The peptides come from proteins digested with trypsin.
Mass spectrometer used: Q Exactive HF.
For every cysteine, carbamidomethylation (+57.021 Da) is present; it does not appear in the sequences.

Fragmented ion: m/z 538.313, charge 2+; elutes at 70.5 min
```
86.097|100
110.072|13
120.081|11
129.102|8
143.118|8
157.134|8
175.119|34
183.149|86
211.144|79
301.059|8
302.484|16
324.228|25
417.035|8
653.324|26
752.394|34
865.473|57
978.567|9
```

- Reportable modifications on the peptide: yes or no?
  Negative.

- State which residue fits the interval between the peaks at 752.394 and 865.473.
  The gap amounts to 113.079; the matching residue is leucine or isoleucine (L/I) at residue mass 113.084.

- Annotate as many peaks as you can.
  86.097 immonium L/I, 175.119 y1, 183.149 a2, 211.144 b2, 324.228 b3, 653.324 y5, 752.394 y6, 865.473 y7, 978.567 y8

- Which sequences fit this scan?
  * PLLVSYLDR	0.99

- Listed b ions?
  b2 and b3.

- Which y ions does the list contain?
  y1, y5, y6, y7 and y8.